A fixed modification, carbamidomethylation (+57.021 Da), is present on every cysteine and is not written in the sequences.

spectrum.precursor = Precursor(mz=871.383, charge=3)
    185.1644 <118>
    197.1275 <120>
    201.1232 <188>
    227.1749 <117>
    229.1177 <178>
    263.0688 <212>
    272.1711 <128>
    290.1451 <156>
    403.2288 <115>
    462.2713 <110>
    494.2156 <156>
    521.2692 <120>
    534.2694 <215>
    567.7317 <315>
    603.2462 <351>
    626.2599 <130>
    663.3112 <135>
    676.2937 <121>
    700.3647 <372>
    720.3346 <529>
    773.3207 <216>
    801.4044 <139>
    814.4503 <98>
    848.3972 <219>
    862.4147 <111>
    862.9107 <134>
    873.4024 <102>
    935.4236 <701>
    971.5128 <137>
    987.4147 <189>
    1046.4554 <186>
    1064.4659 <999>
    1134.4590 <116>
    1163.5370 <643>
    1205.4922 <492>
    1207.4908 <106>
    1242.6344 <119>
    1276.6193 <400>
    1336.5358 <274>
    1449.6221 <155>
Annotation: 290.1451 [y2 +DR], 403.2288 [y3 +I], 534.2694 [y4 +M], 663.3112 [y5 +E], 720.3346 [y6 +G], 848.3972 [y7 +Q], 935.4236 [y8 +S], 1064.4659 [y9 +E], 1163.5370 [y10 +V], 1276.6193 [y11 +L], 626.2599 [b5], 773.3207 [b6 +F], 987.4147 [b8 +VD], 494.2156 [b8^2], 1134.4590 [b9 +M[Oxidation]], 567.7317 [b9^2], 1205.4922 [b10 +A], 603.2462 [b10^2], 1336.5358 [b11 +M], 1449.6221 [b12 +L], 1046.4554 [y9-18], 201.1232 [internal-VE-28], 229.1177 [internal-VE], 263.0688 [internal-DM[Oxidation]]
Putative peptide: ELHDMFVDM[Oxidation]AMLVESQGEMIDR
Confidence: very likely
PTMs: oxidation on M9
Molecular formula: C109H174N28O38S4
Calculated monoisotopic mass: 2611.1427 Da
Intensity explained: 77%
Bonds covered: 15 of 21
Neutral mass: 2611.127 Da
Order not fixed by the main ion series: E1-M5, V7-D8, D21-R22

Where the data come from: Taxonomy: Mus musculus. Sample conditions: material: whole brain; genotype: microglia-specific Grb2 knockout (Cx3cr1-Cre Grb2 fl/fl); health: hydrocephalus. Proteins were cut into peptides with trypsin. Run on Q Exactive Plus, fragmented with HCD.